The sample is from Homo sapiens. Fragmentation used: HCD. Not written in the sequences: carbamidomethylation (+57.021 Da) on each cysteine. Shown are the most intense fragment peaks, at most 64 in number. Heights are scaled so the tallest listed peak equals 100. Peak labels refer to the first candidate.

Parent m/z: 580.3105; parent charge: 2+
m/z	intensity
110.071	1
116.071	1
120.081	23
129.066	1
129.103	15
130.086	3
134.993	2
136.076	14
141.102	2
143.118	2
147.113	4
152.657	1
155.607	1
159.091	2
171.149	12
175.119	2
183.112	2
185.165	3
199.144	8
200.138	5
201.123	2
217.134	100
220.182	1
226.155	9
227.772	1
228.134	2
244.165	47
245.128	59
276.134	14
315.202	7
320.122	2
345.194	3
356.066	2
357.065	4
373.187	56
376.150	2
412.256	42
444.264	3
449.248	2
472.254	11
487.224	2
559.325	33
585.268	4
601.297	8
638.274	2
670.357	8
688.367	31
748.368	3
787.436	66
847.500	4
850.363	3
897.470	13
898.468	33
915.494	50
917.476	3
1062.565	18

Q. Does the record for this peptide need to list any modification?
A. Negative.

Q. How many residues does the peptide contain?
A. 10 residues long.

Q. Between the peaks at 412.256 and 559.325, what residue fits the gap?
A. Between the peaks lies a gap of 147.069, matching phenylalanine (F), for which the residue mass is 147.068.

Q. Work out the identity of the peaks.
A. a2+ at 217.134; y7+ at 787.436; b2+ at 245.128; b3+ at 373.187; y8+ at 915.494; y2+ at 244.165; y4+ at 412.256; y5+ at 559.325; y8-NH3+ at 898.468; y6+ at 688.367; immonium F at 120.081; y9+ at 1062.565; y1-H2O+ at 129.103; internal-FQ at 276.134; b4+ at 472.254; y2-H2O+ at 226.155; y6-H2O+ at 670.357; b5+ at 601.297; y3+ at 315.202; internal-QV-CO at 200.138; y1+ at 147.113; a4+ at 444.264; a3+ at 345.194; b6+ at 748.368; y1-NH3+ at 130.086; y8-H2O++ at 449.248; internal-QV at 228.134

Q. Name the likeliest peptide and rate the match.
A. PFQVEFPAPK
Estimated probability: 0.99

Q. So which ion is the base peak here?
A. Assignment for m/z 217.134: a2+, i.e. the first 2 residues (PF), charge 1+, minus CO.

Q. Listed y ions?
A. y1, y2, y3, y4, y5, y6, y7, y8 and y9.

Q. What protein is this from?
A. Amyloid beta precursor protein binding family B member 1 (APBB1, O00213), residues 527 to 536.